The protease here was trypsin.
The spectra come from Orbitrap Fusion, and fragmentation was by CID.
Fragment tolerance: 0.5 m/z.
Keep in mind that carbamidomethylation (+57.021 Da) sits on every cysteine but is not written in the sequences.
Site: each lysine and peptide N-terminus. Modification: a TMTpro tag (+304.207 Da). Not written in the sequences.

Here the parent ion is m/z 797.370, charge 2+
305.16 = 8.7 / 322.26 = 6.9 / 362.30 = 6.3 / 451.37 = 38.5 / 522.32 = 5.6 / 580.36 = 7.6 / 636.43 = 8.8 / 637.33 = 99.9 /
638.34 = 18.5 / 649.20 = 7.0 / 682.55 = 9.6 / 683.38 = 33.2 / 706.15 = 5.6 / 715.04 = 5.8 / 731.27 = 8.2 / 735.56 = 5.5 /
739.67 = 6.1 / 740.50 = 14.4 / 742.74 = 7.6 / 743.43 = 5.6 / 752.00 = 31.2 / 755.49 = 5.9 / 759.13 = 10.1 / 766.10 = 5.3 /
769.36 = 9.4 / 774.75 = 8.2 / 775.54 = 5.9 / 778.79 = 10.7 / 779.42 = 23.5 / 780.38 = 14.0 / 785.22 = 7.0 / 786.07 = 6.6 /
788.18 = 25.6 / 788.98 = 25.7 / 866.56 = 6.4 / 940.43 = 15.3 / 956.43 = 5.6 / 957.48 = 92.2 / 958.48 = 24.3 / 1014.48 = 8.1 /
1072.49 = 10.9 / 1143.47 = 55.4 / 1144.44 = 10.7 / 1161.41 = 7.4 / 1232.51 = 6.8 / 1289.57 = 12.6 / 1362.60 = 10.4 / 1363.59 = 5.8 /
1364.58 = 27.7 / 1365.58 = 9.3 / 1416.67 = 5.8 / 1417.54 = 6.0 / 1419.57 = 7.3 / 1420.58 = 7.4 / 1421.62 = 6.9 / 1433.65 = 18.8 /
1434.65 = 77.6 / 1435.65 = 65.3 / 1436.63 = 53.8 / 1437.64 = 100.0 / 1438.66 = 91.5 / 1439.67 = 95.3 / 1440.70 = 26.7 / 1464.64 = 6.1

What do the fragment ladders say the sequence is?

The precursor at m/z 797.370 with charge 2+ has a neutral mass of 1592.725 Da.

The y series is read from the C-terminus and starts from water plus a proton (19.018):
y1 451.37: +432.35 = K(+304.21)
y2 580.36: +128.99 = E
y 957.48: +377.12 = an unassigned stretch
y 1072.49: +115.01 = D
y 1232.51: +160.02 = C(+57.02)
The whole peptide (MH+) lies 361.22 above the last y ion, matching G with the terminal +304.21

b ladder (N-terminus first), start = proton (1.007):
b1 362.30: +361.29 = G with the terminal +304.21
b2 522.32: +160.02 = C(+57.02)
b 1014.48: +492.16 = an unassigned stretch
b 1143.47: +128.99 = E
Subtract the last b ion from the whole peptide (MH+, less water): 432.25 = K(+304.21)

The steps fix GCD{377.12}EK, where a mass stands for residues that they leave open.

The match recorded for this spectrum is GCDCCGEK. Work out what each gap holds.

377.12: C(cam)C(cam)G, 377.083 by calculation
Whole peptide: calculated 1592.724 Da, measured 1592.725.

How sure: 0.98
Identified fragments: 637.33 = b3 or y3; 957.48 = y5; 1143.47 = b7; 451.37 = y1; 788.18 = precursor-H2O++; 958.48 = y5 M+1; 779.42 = y4-H2O or b4-H2O; 940.43 = y5-NH3; 1072.49 = y6; 1144.44 = b7 M+1; 769.36 = a4; 1014.48 = b6; 580.36 = y2; 1232.51 = y7; 362.30 = b1; 522.32 = b2